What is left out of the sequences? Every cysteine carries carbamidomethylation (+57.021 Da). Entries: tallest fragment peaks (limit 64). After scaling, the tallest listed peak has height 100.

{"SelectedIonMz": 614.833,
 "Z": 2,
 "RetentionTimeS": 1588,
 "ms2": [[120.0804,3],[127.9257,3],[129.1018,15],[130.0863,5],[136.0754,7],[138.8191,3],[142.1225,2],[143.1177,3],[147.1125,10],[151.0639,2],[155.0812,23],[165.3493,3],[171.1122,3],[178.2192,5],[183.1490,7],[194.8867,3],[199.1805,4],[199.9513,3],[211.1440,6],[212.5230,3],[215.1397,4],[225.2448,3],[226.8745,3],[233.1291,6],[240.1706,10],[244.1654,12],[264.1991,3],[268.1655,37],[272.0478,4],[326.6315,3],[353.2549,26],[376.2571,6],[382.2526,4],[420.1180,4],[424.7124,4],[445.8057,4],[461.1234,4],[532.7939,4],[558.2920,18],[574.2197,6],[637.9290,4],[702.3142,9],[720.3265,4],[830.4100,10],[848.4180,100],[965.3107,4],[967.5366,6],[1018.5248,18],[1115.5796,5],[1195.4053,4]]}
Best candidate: LPGIPMDETKK [near certain]
Molecular formula: C54H93N13O17S; Calculated monoisotopic mass: 1227.6533 Da; Matched intensity: 67%; Bonds covered: 6 of 10; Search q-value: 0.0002; Protein: RagB/SusD domain protein (Fjoh_1561, A5FJL9); Taxon: Flavobacterium johnsoniae; Order not fixed by the main ion series: P5-E8, T9-K10
Peak identities: y1 +K = 147.1125, y3 +TK = 376.2571, y7 = 848.4180, y7++ = 424.7124, y9 +GI = 1018.5248, y10 +P = 1115.5796, y10++ = 558.2920, b2 +LP = 211.1440, b3 +G = 268.1655, y1-H2O = 129.1018, y1-NH3 = 130.0863, y7-H2O = 830.4100, a2 = 183.1490, a3 = 240.1706, GI-CO internal = 143.1177, PG internal = 155.0812, GI internal = 171.1122, PMDET internal = 574.2197, PMDETK internal = 702.3142

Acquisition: Species: Flavobacterium johnsoniae UW101. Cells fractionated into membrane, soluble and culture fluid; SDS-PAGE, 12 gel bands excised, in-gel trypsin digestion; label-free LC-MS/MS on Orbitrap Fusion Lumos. The digestion used trypsin. Analysis was carried out on Orbitrap Fusion Lumos.